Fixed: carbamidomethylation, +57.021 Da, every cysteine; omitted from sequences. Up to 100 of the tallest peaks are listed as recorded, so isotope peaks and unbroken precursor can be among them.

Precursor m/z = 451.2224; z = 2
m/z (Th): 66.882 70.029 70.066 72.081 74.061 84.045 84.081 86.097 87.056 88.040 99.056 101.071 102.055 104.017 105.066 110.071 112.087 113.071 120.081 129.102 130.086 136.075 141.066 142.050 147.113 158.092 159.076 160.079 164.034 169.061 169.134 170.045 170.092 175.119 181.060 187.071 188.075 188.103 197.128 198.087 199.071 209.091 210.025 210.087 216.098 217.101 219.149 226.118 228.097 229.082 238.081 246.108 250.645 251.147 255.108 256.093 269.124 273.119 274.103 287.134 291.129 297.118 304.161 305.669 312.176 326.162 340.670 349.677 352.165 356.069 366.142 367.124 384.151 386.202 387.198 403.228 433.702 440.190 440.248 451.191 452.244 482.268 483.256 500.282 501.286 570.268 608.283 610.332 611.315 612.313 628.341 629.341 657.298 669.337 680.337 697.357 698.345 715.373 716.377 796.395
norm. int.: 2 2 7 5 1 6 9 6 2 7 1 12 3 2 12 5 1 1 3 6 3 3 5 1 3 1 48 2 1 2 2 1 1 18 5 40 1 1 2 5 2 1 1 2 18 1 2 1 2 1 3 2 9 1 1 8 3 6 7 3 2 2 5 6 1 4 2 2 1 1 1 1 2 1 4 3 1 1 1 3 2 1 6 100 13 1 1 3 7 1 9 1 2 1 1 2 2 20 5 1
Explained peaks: imm. P (70.066); imm. V (72.081); imm. E-H2O (84.045); a(1) (88.040); imm. Q (101.071); imm. E (102.055); imm. R-NH3 (112.087); y(1)-NH3 (158.092); a(2) (159.076); a(2) 13C (160.079); b(2)-H2O (169.061); PV-CO internal (169.134); y(1) (175.119); b(2) (187.071); b(2) 13C (188.075); SQ-CO internal (188.103); PV internal (197.128); SQ-H2O internal (198.087); SQ internal (216.098); SQ internal 13C (217.101); QP internal (226.118); a(3) (246.108); y(4)++ (250.645); y(4)++ 13C (251.147); b(3)-H2O (256.093); b(3) (274.103); y(2)-NH3 (287.134); y(2) (304.161); y(5)-H2O++ (305.669); y(6)-NH3++ (349.677); b(4)-H2O (384.151); y(3)-NH3 (386.202); y(3) (403.228); y(4)-H2O (482.268); y(4)-NH3 (483.256); y(4) (500.282); y(4) 13C (501.286); y(5)-H2O (610.332); y(5)-NH3 (611.315); y(5)-NH3 13C (612.313); y(5) (628.341); y(5) 13C (629.341); y(6)-H2O (697.357); y(6)-NH3 (698.345); y(6) (715.373); y(6) 13C (716.377)
Peptide: DASQPVER, probability 0.99
Modifications: none; Elemental formula: C36H60N12O15; Theoretical neutral mass: 900.4301 Da; Matched intensity: 76%; Backbone bonds with an ion: 6 of 7; Species: Mus musculus; Precursor neutral mass: 900.430 Da

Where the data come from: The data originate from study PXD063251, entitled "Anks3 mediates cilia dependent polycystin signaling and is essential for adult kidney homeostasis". Organism of origin: Mus musculus. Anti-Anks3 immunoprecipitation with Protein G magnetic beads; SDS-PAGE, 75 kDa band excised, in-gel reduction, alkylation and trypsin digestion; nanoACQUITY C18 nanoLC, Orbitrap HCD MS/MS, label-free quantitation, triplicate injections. The enzyme used for digestion was trypsin. Which instrument? Q Exactive Plus.